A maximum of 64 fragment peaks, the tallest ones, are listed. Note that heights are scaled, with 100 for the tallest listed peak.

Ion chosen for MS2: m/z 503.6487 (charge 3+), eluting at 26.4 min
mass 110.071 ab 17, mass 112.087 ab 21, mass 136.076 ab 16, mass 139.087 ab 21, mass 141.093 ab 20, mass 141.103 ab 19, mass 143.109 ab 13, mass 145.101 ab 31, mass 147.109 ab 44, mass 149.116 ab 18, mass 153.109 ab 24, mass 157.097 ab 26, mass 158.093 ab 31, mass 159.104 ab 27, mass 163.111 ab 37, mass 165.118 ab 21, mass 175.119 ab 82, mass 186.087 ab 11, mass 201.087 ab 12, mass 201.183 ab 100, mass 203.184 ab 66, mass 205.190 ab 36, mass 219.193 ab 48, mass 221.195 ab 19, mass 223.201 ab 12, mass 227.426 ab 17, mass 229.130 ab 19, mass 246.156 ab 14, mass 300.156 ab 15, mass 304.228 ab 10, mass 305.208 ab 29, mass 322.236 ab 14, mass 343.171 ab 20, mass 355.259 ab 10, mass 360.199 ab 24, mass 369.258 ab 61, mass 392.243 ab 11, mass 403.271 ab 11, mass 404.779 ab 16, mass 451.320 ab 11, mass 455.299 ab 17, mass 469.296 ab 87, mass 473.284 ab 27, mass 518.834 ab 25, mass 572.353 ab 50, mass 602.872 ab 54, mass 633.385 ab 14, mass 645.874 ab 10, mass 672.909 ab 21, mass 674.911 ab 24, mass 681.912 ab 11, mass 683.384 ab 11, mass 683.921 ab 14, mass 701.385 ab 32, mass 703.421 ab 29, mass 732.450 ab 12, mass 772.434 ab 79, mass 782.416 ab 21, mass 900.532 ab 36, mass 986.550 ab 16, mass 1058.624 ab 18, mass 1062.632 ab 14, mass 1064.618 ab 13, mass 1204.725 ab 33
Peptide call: [iTRAQ8plex]-K[iTRAQ8plex]AEVINAR
Conf.: firm
PTMs: an iTRAQ 8-plex tag on the N-terminus and an iTRAQ 8-plex tag on K1
Calculated mass: 1507.9296 Da
Precursor error: -3.5 ppm
Bond coverage: 7 of 7
Neutral mass: 1507.924 Da
Matched peaks: 469.296 (b3(2+)), 175.119 (y1), 772.434 (y7), 369.258 (b1(2+)), 572.353 (y5), 701.385 (y6), 158.093 (y1-NH3), 473.284 (y4), 518.834 (b4(2+)), 360.199 (y3), 112.087 (R-NH3 immonium), 343.171 (y3-NH3), 229.130 (y2-NH3), 404.779 (b2(2+)), 300.156 (internal AEV), 246.156 (y2), 683.384 (y6-H2O)

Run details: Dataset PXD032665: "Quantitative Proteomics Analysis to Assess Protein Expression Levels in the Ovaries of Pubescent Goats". Material from Capra hircus was analysed. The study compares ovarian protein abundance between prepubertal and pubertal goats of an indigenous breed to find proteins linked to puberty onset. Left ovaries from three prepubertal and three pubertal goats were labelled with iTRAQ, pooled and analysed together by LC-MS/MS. The protein sample was treated with trypsin for digestion. Spectrometer: Q Exactive HF.